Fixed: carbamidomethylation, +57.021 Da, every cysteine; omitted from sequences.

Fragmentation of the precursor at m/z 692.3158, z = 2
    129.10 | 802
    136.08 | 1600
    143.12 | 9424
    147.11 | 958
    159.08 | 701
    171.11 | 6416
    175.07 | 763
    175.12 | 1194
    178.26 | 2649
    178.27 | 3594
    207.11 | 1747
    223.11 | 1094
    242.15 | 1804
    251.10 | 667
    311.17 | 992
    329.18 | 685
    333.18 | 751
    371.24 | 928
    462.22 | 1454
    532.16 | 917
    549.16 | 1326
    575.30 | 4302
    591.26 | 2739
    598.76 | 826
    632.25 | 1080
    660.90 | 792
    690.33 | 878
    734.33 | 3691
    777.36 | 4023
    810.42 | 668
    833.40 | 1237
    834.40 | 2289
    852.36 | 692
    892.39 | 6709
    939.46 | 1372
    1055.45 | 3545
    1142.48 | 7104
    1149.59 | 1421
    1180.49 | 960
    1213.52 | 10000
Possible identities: {"AVASYDSVEEGEK": "99%"}
Modifications: none
Calculated monoisotopic mass: 1382.6202 Da
Precursor error: -2.2 ppm
Explained intensity: 66%
Cleavages seen: 10 of 12
From protein: Peroxisomal multifunctional enzyme type 2 (HSD17B4, A0A2I3M2F6)
Stretches of unproven order: A1-V2, G11-E12
Peaks accounted for:
129.10 → y1-H2O
136.08 → Imm-Y
143.12 → a2
147.11 → y1
159.08 → AS internal
171.11 → b2
223.11 → SY-CO internal
242.15 → b3
251.10 → SY internal
311.17 → b4-H2O
329.18 → b4
333.18 → y3
462.22 → y4
591.26 → y5
690.33 → y6
777.36 → y7
892.39 → y8
1055.45 → y9
1142.48 → y10
1213.52 → y11

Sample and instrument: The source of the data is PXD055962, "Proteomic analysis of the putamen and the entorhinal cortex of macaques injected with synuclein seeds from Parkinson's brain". Baboons were injected in the striatum with small or large alpha-synuclein proteopathic seeds purified from Parkinson's disease brains to study prion-like spreading in primates. Proteomics of the putamen (local) and entorhinal cortex (distant) was performed to assess temporal and spatial responses to seed injection. Putamen and entorhinal cortex patches lysed in RIPA; 5 µg protein short SDS-PAGE, in-gel trypsin digestion, peptide extraction; label-free LC-MS/MS on Orbitrap Fusion Lumos. Sample details: organism: Papio (baboon). Enzyme: trypsin. Mass spectrometer Orbitrap Fusion Lumos, fragmentation HCD.